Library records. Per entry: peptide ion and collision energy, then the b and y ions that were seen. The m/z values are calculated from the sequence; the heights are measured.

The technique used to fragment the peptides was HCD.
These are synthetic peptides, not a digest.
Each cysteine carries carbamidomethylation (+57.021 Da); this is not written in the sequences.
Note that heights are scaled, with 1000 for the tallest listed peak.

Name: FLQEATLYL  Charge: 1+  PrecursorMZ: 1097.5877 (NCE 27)
  m/z = 261.160, i = 406, id = b2
  m/z = 295.165, i = 219, id = y2
  m/z = 389.218, i = 844, id = b3
  m/z = 518.261, i = 719, id = b4
  m/z = 589.298, i = 734, id = b5
  m/z = 690.346, i = 1000, id = b6
  m/z = 803.430, i = 547, id = b7
  m/z = 837.435, i = 109, id = y7
  m/z = 966.493, i = 266, id = b8

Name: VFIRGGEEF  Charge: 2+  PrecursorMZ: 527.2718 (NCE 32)
  m/z = 166.086, i = 810, id = y1
  m/z = 247.144, i = 180, id = b2
  m/z = 295.129, i = 20, id = y2
  m/z = 380.211, i = 10, id = b7 2+
  m/z = 516.329, i = 80, id = b4
  m/z = 573.351, i = 30, id = b5
  m/z = 630.372, i = 70, id = b6
  m/z = 694.315, i = 160, id = y6
  m/z = 759.415, i = 630, id = b7
  m/z = 807.400, i = 1000, id = y7
  m/z = 888.457, i = 700, id = b8
  m/z = 954.468, i = 490, id = y8

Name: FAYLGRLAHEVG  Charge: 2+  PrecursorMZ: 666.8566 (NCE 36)
  m/z = 175.108, i = 50, id = y2
  m/z = 219.113, i = 510, id = b2
  m/z = 382.176, i = 240, id = b3
  m/z = 441.209, i = 120, id = y4
  m/z = 446.756, i = 30, id = b8 2+
  m/z = 495.260, i = 20, id = b4
  m/z = 515.285, i = 400, id = b9 2+
  m/z = 557.804, i = 50, id = y10 2+
  m/z = 579.806, i = 250, id = b10 2+
  m/z = 593.322, i = 20, id = y11 2+
  m/z = 708.383, i = 180, id = b6
  m/z = 781.432, i = 30, id = y7
  m/z = 821.467, i = 160, id = b7
  m/z = 838.453, i = 550, id = y8
  m/z = 892.504, i = 1000, id = b8
  m/z = 951.537, i = 480, id = y9
  m/z = 1029.563, i = 240, id = b9
  m/z = 1114.600, i = 520, id = y10
  m/z = 1158.605, i = 60, id = b10
  m/z = 1185.637, i = 170, id = y11

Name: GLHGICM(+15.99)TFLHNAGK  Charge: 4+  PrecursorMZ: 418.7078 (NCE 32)
  m/z = 147.113, i = 250, id = y1
  m/z = 171.113, i = 90, id = b2
  m/z = 195.111, i = 20, id = y4 2+
  m/z = 204.134, i = 390, id = y2
  m/z = 239.642, i = 30, id = b5 2+
  m/z = 263.640, i = 460, id = y5 2+
  m/z = 275.171, i = 260, id = y3
  m/z = 308.172, i = 560, id = b3
  m/z = 319.658, i = 70, id = b6 2+
  m/z = 320.182, i = 410, id = y6 2+
  m/z = 365.193, i = 920, id = b4
  m/z = 389.214, i = 690, id = y4
  m/z = 393.175, i = 60, id = b7 2+
  m/z = 393.716, i = 590, id = y7 2+
  m/z = 398.851, i = 30, id = y10 3+
  m/z = 444.240, i = 210, id = y8 2+
  m/z = 478.277, i = 470, id = b5
  m/z = 517.758, i = 80, id = y9 2+
  m/z = 526.273, i = 1000, id = y5
  m/z = 597.773, i = 20, id = y10 2+
  m/z = 638.308, i = 230, id = b6
  m/z = 639.357, i = 540, id = y6
  m/z = 642.305, i = 20, id = b11 2+
  m/z = 785.343, i = 20, id = b7
  m/z = 786.426, i = 190, id = y7
  m/z = 887.473, i = 70, id = y8
  m/z = 1033.459, i = 10, id = b9

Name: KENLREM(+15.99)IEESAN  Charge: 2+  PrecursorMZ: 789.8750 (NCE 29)
  m/z = 133.061, i = 540, id = y1
  m/z = 204.098, i = 230, id = y2
  m/z = 258.145, i = 70, id = b2
  m/z = 291.130, i = 140, id = y3
  m/z = 420.173, i = 100, id = y4
  m/z = 459.229, i = 60, id = b7 2+
  m/z = 515.771, i = 70, id = b8 2+
  m/z = 549.215, i = 70, id = y5
  m/z = 580.292, i = 470, id = b9 2+
  m/z = 641.373, i = 90, id = b5
  m/z = 644.814, i = 840, id = b10 2+
  m/z = 688.330, i = 810, id = b11 2+
  m/z = 723.848, i = 1000, id = b12 2+
  m/z = 770.416, i = 110, id = b6
  m/z = 917.451, i = 110, id = b7
  m/z = 1030.535, i = 160, id = b8
  m/z = 1159.578, i = 150, id = b9
  m/z = 1288.620, i = 100, id = b10

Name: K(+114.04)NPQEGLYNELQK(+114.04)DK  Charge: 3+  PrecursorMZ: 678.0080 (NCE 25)
  m/z = 147.113, i = 60, id = y1
  m/z = 262.140, i = 120, id = y2
  m/z = 356.175, i = 30, id = b5 2+
  m/z = 357.188, i = 290, id = b2
  m/z = 373.214, i = 50, id = y5 2+
  m/z = 384.685, i = 60, id = b6 2+
  m/z = 437.735, i = 20, id = y6 2+
  m/z = 441.227, i = 90, id = b7 2+
  m/z = 494.757, i = 120, id = y7 2+
  m/z = 504.278, i = 220, id = y3
  m/z = 522.759, i = 80, id = b8 2+
  m/z = 576.288, i = 280, id = y8 2+
  m/z = 579.781, i = 80, id = b9 2+
  m/z = 582.299, i = 60, id = b4
  m/z = 632.336, i = 410, id = y4
  m/z = 632.830, i = 30, id = y9 2+
  m/z = 644.302, i = 290, id = b10 2+
  m/z = 661.341, i = 70, id = y10 2+
  m/z = 700.844, i = 60, id = b11 2+
  m/z = 711.342, i = 110, id = b5
  m/z = 725.862, i = 30, id = y11 2+
  m/z = 745.420, i = 470, id = y5
  m/z = 764.873, i = 40, id = b12 2+
  m/z = 768.363, i = 300, id = b6
  m/z = 789.892, i = 20, id = y12 2+
  m/z = 838.418, i = 1000, id = y13 2+
  m/z = 874.463, i = 270, id = y6
  m/z = 881.448, i = 550, id = b7
  m/z = 885.942, i = 50, id = b13 2+
  m/z = 895.439, i = 60, id = y14 2+
  m/z = 943.456, i = 60, id = b14 2+
  m/z = 988.506, i = 470, id = y7
  m/z = 1044.511, i = 170, id = b8
  m/z = 1151.569, i = 220, id = y8
  m/z = 1158.554, i = 30, id = b9
  m/z = 1264.653, i = 30, id = y9
  m/z = 1287.596, i = 50, id = b10
  m/z = 1321.675, i = 20, id = y10
  m/z = 1400.680, i = 20, id = b11
  m/z = 1450.717, i = 30, id = y11